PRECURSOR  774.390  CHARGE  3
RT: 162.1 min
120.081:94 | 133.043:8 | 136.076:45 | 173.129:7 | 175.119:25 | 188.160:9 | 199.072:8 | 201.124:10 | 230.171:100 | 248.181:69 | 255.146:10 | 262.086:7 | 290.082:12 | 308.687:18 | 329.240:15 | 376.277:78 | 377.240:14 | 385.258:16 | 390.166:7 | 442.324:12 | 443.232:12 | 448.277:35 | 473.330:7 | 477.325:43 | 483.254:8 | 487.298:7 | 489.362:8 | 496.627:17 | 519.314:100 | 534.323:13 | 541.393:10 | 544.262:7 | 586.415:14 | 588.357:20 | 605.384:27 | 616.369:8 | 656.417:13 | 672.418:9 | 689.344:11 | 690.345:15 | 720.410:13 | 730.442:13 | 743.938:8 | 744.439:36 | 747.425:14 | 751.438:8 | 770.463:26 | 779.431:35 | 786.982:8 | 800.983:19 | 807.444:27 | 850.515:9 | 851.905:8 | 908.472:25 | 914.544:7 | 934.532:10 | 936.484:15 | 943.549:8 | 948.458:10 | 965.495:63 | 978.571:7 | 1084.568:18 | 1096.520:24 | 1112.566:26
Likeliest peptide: [TMT6plex]-FAAPYEGFIC[Carbamidomethyl]ESDQTK[TMT6plex]
Match probability: 99%
Other contenders: none close
PTMs: a TMT 6/10/11-plex tag on the N-terminus, carbamidomethylation on C10 and a TMT 6/10/11-plex tag on K16
Calculated monoisotopic mass: 2320.1451 Da
Intensity explained: 62%
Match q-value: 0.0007
Protein: Cadherin-11 (CDH11, P55287)
Location: 488-503
Species: Homo sapiens
Order not fixed by the main ion series: none
Peak labels:
mz,ion
376.28,y1 +K[TMT6plex]
477.33,y2 +T
605.38,y3 +Q
720.41,y4 +D
807.44,y5 +S
936.48,y6 +E
1096.52,y7 +C[Carbamidomethyl]
377.24,b1 +[TMT6plex]-F
448.28,b2 +A
519.31,b3 +A
616.37,b4 +P
779.43,b5 +Y
908.47,b6 +E
965.50,b7 +G
1112.57,b8 +F
588.36,y3-NH3
751.44,a5
1084.57,a8
262.09,int C[Carbamidomethyl]E-CO
290.08,int C[Carbamidomethyl]E
390.17,int PYE
120.08,imm F
133.04,imm C(cam)
136.08,imm Y
230.17,tag ion

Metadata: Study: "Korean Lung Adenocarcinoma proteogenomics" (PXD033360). The origin of the sample is Homo sapiens. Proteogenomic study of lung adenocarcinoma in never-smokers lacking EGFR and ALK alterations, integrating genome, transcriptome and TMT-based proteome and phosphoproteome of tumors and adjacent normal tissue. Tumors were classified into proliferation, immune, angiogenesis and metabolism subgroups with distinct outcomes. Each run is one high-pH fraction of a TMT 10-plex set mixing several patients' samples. Conditions of this sample: material: lung tissue; clinical group: never-smoker lung adenocarcinoma without EGFR or ALK alteration; extract: tryptic peptides, high-pH reversed-phase fraction, global proteome; fraction: 17. The peptides result from digestion with trypsin. Which instrument and fragmentation? Q Exactive and HCD.